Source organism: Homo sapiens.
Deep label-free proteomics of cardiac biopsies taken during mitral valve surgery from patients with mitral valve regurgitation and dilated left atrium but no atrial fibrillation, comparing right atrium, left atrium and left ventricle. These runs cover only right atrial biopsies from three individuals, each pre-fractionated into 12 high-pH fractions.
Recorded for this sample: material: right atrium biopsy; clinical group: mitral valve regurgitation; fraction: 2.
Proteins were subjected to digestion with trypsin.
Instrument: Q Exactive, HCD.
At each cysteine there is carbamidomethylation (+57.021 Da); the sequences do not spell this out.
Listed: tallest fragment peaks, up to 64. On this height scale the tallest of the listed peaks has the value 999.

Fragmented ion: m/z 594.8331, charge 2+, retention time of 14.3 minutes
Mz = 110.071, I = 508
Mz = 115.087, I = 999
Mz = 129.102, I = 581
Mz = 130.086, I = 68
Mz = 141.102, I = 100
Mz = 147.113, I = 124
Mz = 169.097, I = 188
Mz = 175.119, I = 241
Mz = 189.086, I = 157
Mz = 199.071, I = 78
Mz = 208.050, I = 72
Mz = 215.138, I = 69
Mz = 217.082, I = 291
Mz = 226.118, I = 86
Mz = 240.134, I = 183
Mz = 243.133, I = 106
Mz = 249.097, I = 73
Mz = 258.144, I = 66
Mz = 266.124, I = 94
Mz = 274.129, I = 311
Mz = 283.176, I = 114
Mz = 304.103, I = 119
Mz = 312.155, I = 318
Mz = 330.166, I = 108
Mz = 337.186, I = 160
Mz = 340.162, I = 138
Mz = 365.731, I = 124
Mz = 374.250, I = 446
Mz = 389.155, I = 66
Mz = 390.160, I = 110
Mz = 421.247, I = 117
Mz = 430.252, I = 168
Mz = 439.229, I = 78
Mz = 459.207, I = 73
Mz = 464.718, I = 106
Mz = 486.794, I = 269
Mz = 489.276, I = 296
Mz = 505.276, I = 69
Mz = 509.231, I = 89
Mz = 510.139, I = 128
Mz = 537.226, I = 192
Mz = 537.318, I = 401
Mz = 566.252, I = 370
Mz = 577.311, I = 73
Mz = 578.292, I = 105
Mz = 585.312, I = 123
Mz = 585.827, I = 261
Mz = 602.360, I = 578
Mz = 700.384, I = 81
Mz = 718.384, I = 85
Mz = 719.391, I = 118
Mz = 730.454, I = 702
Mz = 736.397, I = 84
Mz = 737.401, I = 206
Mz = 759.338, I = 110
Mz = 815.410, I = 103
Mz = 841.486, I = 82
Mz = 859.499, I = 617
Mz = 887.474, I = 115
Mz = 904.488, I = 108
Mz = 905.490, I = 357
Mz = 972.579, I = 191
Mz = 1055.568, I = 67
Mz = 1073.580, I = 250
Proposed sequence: DTLEKIDKAR
Confidence in the match: very high, 99%
Mods: none; Monoisotopic mass: 1187.6510 Da; Intensity explained: 48%; Bond coverage: 8 of 9; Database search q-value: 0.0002; Taxon: Homo sapiens; Measured neutral mass: 1187.652 Da; Order taken from the database: K8-A9
Peak labels: 175.119: y1 | 189.086: a2 | 199.071: b2-H2O | 215.138: int. TL | 217.082: b2 | 240.134: int. EK-H2O | 243.133: int. LE | 258.144: int. EK | 312.155: b3-H2O | 330.166: b3 | 365.731: y6++ | 374.250: y3 | 421.247: y7-H2O++ | 430.252: y7++ | 459.207: b4 | 486.794: y8++ | 489.276: y4 | 537.318: y9++ | 585.827: prec-H2O++ | 602.360: y5 | 700.384: b6 | 730.454: y6 | 815.410: b7 | 841.486: y7-H2O | 859.499: y7 | 972.579: y8